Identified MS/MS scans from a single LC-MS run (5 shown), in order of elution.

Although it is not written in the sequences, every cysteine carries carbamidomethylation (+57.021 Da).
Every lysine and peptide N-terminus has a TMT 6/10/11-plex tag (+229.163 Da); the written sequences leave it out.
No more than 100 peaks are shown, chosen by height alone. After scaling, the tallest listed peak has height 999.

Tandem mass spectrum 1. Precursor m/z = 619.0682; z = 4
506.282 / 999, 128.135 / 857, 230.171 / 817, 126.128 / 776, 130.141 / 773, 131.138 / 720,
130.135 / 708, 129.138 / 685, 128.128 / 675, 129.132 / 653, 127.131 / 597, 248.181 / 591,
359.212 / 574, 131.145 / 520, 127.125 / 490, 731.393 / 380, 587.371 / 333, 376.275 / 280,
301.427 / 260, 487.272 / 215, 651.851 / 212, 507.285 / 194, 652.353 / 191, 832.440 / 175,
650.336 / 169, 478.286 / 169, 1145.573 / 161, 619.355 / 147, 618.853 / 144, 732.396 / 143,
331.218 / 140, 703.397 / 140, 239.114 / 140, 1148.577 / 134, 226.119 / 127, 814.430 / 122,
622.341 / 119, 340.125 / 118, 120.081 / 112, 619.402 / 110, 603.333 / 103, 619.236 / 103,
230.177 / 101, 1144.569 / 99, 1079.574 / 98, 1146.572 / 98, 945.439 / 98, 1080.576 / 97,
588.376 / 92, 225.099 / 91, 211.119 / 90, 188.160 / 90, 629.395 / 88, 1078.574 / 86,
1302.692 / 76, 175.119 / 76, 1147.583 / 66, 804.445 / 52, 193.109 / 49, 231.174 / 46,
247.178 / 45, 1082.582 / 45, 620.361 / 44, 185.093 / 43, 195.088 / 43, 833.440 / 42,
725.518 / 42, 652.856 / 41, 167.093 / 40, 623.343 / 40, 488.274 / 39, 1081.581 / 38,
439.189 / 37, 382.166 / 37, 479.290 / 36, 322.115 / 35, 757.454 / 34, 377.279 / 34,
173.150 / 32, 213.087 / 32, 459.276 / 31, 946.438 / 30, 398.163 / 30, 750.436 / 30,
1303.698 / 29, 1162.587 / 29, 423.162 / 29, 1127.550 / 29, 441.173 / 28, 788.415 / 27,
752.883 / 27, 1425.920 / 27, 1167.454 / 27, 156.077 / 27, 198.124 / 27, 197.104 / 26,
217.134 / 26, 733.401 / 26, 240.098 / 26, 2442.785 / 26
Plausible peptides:
* EFPQTHSDPSSEQQNRK: near certain, 99%
Theoretical neutral mass: 2472.2399 Da | Order not fixed by the main ion series: S7-D8, P9-R16
Annotation: [(376.275, "y1"), (1302.692, "y9"), (651.851, "y9 2+"), (752.883, "y11 2+"), (359.212, "b1"), (506.282, "b2"), (603.333, "b3"), (731.393, "b4"), (832.440, "b5"), (629.395, "y3-NH3"), (757.454, "y4-NH3"), (814.430, "b5-H2O"), (331.218, "a1"), (478.286, "a2"), (703.397, "a4"), (804.445, "a5"), (322.115, "internal HSD-H2O"), (340.125, "internal HSD"), (441.173, "internal THSD"), (120.081, "imm(F)"), (230.171, "cleaved tag"), (126.128, "reporter"), (127.125, "reporter"), (127.131, "reporter"), (128.128, "reporter"), (128.135, "reporter"), (129.132, "reporter"), (129.138, "reporter"), (130.135, "reporter"), (130.141, "reporter"), (131.138, "reporter"), (131.145, "reporter"), (231.174, "cleaved tag iso1"), (377.279, "y1 iso1"), (479.290, "a2 iso1"), (507.285, "b2 iso1"), (652.353, "y9 2+ iso1"), (652.856, "y9 2+ iso2"), (732.396, "b4 iso1"), (733.401, "b4 iso2"), (833.440, "b5 iso1"), (1303.698, "y9 iso1")]

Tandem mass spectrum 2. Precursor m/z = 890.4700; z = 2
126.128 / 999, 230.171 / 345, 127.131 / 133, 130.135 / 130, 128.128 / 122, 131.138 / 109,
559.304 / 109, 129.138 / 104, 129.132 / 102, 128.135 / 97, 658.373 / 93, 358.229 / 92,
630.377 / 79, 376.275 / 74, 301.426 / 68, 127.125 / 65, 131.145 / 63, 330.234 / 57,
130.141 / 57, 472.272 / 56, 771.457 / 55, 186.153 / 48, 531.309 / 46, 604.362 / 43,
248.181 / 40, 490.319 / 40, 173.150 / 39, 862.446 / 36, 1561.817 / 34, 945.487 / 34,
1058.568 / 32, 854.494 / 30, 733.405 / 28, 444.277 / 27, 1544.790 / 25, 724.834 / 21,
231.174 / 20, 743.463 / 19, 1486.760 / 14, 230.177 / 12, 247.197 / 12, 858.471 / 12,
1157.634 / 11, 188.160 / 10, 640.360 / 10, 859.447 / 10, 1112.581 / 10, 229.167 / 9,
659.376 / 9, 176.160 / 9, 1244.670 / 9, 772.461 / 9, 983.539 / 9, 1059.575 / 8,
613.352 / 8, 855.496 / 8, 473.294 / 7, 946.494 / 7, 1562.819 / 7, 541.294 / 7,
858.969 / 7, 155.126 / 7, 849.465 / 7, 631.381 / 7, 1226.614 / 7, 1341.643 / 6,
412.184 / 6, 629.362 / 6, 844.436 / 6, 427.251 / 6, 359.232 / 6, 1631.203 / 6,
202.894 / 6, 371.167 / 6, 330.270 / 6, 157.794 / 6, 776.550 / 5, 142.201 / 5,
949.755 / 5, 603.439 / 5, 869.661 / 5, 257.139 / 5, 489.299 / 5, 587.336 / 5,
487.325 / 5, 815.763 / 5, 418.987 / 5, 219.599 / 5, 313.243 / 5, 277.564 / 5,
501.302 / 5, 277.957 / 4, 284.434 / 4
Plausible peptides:
* QNSVLM(+15.99)EENNK: near certain, 99%
Theoretical neutral mass: 1778.9238 Da | Order not fixed by the main ion series: none
Annotation: [(376.275, "y1"), (490.319, "y2"), (604.362, "y3"), (733.405, "y4"), (862.446, "y5"), (358.229, "b1"), (472.272, "b2"), (559.304, "b3"), (658.373, "b4"), (771.457, "b5"), (473.294, "y2-NH3"), (587.336, "y3-NH3"), (844.436, "y5-H2O"), (945.487, "y6-CH4SO"), (1058.568, "y7-CH4SO"), (1157.634, "y8-CH4SO"), (1244.670, "y9-CH4SO"), (541.294, "b3-H2O"), (640.360, "b4-H2O"), (854.494, "b6-CH4SO"), (983.539, "b7-CH4SO"), (1112.581, "b8-CH4SO"), (1226.614, "b9-CH4SO"), (330.234, "a1"), (444.277, "a2"), (531.309, "a3"), (630.377, "a4"), (743.463, "a5"), (858.471, "parent-CH4SO 2+"), (230.171, "cleaved tag"), (126.128, "reporter"), (127.125, "reporter"), (127.131, "reporter"), (128.128, "reporter"), (128.135, "reporter"), (129.132, "reporter"), (129.138, "reporter"), (130.135, "reporter"), (130.141, "reporter"), (131.138, "reporter"), (131.145, "reporter"), (231.174, "cleaved tag iso1"), (359.232, "b1 iso1"), (631.381, "a4 iso1"), (659.376, "b4 iso1"), (772.461, "b5 iso1"), (855.496, "b6-CH4SO iso1"), (858.969, "parent-CH4SO 2+ iso1"), (946.494, "y6-CH4SO iso1"), (1059.575, "y7-CH4SO iso1")]

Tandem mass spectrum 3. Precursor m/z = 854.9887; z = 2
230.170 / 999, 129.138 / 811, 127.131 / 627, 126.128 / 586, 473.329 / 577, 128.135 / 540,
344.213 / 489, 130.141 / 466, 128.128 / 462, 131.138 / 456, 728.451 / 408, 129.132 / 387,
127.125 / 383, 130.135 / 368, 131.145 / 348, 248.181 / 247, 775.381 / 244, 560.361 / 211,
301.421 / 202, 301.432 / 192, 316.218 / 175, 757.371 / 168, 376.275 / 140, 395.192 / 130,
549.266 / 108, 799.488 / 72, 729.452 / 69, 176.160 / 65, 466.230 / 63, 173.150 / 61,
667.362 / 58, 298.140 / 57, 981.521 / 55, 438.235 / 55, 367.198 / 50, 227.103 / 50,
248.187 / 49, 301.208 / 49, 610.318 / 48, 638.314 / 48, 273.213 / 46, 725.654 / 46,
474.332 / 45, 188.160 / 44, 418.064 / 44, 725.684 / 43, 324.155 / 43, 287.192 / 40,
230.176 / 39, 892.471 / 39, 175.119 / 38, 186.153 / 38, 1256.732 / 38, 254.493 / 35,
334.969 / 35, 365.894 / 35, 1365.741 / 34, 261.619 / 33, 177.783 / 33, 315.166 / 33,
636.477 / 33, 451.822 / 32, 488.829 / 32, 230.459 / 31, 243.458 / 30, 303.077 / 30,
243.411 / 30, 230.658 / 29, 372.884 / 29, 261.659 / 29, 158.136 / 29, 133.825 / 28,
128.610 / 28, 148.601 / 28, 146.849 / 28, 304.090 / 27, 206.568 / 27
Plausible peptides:
* NPPEAATAPASPK: near certain, 99%
Theoretical neutral mass: 1707.9561 Da | Order not fixed by the main ion series: P2-E4, A5-T7, P9-A10
Annotation: [(376.275, "y1"), (473.329, "y2"), (560.361, "y3"), (728.451, "y5"), (799.488, "y6"), (344.213, "b1"), (667.362, "b4"), (981.521, "b8"), (892.471, "b7-H2O"), (316.218, "a1"), (298.140, "internal PEA"), (315.166, "internal AATA"), (324.155, "internal PPE"), (395.192, "internal PPEA"), (466.230, "internal PPEAA"), (230.170, "cleaved tag"), (126.128, "reporter"), (127.125, "reporter"), (127.131, "reporter"), (128.128, "reporter"), (128.135, "reporter"), (129.132, "reporter"), (129.138, "reporter"), (130.135, "reporter"), (130.141, "reporter"), (131.138, "reporter"), (131.145, "reporter"), (474.332, "y2 iso1"), (729.452, "y5 iso1")]

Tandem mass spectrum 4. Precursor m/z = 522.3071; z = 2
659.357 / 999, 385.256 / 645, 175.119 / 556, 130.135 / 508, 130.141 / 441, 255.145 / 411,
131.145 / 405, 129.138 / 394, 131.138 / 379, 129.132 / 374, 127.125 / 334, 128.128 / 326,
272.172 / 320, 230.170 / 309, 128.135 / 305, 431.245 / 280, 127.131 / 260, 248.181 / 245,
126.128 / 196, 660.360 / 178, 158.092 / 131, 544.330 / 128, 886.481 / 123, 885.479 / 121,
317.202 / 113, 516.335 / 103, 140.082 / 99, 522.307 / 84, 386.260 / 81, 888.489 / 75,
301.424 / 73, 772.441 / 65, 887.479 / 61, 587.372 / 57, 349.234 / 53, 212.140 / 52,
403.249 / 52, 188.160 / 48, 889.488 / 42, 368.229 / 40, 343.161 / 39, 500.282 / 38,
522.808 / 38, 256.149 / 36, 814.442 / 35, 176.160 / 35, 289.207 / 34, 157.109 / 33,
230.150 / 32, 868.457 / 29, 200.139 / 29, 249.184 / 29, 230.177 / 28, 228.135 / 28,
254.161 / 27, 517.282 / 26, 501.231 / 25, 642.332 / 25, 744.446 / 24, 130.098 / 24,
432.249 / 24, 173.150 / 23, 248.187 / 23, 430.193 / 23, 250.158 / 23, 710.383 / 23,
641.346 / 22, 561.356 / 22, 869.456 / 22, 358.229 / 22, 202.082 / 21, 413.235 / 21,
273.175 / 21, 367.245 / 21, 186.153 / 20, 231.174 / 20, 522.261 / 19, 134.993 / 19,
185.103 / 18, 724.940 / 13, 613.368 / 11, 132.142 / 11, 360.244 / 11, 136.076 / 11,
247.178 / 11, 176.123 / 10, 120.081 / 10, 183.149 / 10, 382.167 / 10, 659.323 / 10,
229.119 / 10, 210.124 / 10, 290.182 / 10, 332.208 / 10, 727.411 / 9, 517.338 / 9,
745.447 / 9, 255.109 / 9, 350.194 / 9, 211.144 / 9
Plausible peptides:
* SNIDIPR: near certain, 99%
Theoretical neutral mass: 1042.5974 Da | Order not fixed by the main ion series: none
Annotation: [(175.119, "y1"), (272.172, "y2"), (385.256, "y3"), (500.282, "y4"), (613.368, "y5"), (727.411, "y6"), (317.202, "b1"), (431.245, "b2"), (544.330, "b3"), (659.357, "b4"), (772.441, "b5"), (157.109, "y1-H2O"), (158.092, "y1-NH3"), (254.161, "y2-H2O"), (255.145, "y2-NH3"), (367.245, "y3-H2O"), (368.229, "y3-NH3"), (710.383, "y6-NH3"), (413.235, "b2-H2O"), (641.346, "b4-H2O"), (642.332, "b4-NH3"), (289.207, "a1"), (403.249, "a2"), (516.335, "a3"), (744.446, "a5"), (522.307, "parent 2+"), (183.149, "internal IP-CO"), (200.139, "internal NI-CO"), (211.144, "internal IP"), (228.135, "internal NI"), (229.119, "internal ID"), (343.161, "internal NID"), (230.170, "cleaved tag"), (126.128, "reporter"), (127.125, "reporter"), (127.131, "reporter"), (128.128, "reporter"), (128.135, "reporter"), (129.132, "reporter"), (129.138, "reporter"), (130.135, "reporter"), (130.141, "reporter"), (131.138, "reporter"), (131.145, "reporter"), (132.142, "reporter iso1"), (176.123, "y1 iso1"), (231.174, "cleaved tag iso1"), (256.149, "y2-NH3 iso1"), (273.175, "y2 iso1"), (386.260, "y3 iso1"), (432.249, "b2 iso1"), (517.338, "a3 iso1"), (522.808, "parent 2+ iso1"), (660.360, "b4 iso1"), (745.447, "a5 iso1")]

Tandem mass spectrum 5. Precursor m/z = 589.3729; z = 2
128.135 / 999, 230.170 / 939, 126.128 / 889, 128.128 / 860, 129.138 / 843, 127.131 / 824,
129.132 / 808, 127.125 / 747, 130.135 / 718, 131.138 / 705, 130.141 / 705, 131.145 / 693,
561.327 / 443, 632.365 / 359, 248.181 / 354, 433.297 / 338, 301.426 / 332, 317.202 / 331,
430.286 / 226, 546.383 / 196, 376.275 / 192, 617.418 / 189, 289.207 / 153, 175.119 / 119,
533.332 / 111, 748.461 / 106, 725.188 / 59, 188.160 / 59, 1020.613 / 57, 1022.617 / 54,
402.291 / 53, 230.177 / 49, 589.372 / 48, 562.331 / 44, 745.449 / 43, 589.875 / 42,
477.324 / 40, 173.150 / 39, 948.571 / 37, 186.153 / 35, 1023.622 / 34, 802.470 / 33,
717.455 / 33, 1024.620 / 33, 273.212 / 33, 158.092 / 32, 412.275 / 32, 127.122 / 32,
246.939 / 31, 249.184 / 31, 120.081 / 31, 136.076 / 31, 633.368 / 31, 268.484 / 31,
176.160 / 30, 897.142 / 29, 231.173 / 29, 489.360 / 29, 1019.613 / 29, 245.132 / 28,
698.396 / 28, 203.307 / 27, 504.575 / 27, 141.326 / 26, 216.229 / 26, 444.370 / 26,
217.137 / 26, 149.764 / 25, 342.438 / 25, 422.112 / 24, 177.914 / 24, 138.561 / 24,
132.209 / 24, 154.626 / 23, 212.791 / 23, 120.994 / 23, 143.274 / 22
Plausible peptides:
* SLMAIGK: near certain, 99%
Theoretical neutral mass: 1176.7306 Da | Order not fixed by the main ion series: none
Annotation: [(376.275, "y1"), (433.297, "y2"), (546.383, "y3"), (617.418, "y4"), (748.461, "y5"), (317.202, "b1"), (430.286, "b2"), (561.327, "b3"), (632.365, "b4"), (745.449, "b5"), (802.470, "b6"), (412.275, "b2-H2O"), (289.207, "a1"), (402.291, "a2"), (533.332, "a3"), (717.455, "a5"), (589.372, "parent 2+"), (217.137, "internal LM-CO"), (245.132, "internal LM"), (230.170, "cleaved tag"), (126.128, "reporter"), (127.122, "reporter"), (127.125, "reporter"), (127.131, "reporter"), (128.128, "reporter"), (128.135, "reporter"), (129.132, "reporter"), (129.138, "reporter"), (130.135, "reporter"), (130.141, "reporter"), (131.138, "reporter"), (131.145, "reporter"), (231.173, "cleaved tag iso1"), (562.331, "b3 iso1"), (589.875, "parent 2+ iso1"), (633.368, "b4 iso1")]

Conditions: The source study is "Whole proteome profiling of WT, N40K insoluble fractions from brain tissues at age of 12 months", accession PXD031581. Organism: Mus musculus. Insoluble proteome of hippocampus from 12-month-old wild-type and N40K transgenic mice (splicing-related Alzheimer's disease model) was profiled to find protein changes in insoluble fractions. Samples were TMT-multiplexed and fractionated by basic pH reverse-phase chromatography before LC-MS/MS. The sample: run type: fraction series; material: hippocampus; time: 12 months of age; extract: RIPA-insoluble fraction (8 M urea, 2% SDS); tmt mix: wild type and N40K transgenic; fraction: 34. The proteins were cleaved with trypsin. Measured on Q Exactive HF (HCD).